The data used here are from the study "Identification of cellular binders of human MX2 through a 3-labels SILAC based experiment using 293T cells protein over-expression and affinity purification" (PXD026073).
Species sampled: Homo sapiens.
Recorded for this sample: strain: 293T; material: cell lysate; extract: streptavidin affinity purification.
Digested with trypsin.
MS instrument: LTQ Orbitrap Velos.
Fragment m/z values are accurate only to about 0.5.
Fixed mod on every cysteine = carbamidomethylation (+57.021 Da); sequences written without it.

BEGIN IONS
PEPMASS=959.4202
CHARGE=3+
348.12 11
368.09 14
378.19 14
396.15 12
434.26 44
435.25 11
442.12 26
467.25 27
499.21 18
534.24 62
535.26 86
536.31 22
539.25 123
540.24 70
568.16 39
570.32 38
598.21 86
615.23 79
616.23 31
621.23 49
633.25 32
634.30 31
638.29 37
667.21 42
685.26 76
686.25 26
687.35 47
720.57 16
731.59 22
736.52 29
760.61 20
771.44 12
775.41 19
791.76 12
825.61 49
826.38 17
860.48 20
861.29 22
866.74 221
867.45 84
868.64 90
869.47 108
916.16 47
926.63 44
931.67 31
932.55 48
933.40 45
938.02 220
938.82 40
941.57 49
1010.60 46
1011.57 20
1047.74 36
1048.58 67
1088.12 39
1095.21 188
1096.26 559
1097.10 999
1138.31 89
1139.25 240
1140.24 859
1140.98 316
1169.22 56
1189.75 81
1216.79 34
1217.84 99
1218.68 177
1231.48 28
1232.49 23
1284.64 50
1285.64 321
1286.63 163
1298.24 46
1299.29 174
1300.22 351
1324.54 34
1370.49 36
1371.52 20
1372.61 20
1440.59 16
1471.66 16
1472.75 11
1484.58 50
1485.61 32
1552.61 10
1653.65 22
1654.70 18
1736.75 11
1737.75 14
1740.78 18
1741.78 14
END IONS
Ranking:
1) M(+15.99)MYGVSPWGDSPIDFEDSAHVPCPR(+10.01) (confidence 50%)
2) MM(+15.99)YGVSPWGDSPIDFEDSAHVPCPR(+10.01) (confidence 50%)
The peaks do not settle the modification site.
From protein: Acetyl-CoA carboxylase 1 (ACACA, Q13085); Residues: 478-502; Neutral mass: 2875.239 Da
Peaks accounted for for the leading candidate: y8 2+ 467.25; y4 539.25; b5 598.21; y5-NH3 621.23; y5 638.29; b6-H2O 667.21; b6 685.26; b6 iso1 686.25; y14 2+ 825.61; y23 3+ 866.74; y15 2+ 868.64; y16 2+ 926.63; y19 2+ 1096.26; y20 2+ or b10 1140.24; y21 2+ 1189.75; y22 2+ or b22 2+ 1217.84; b23 2+ 1298.24; y23 2+ 1299.29; y15 1736.75; y15 iso1 1737.75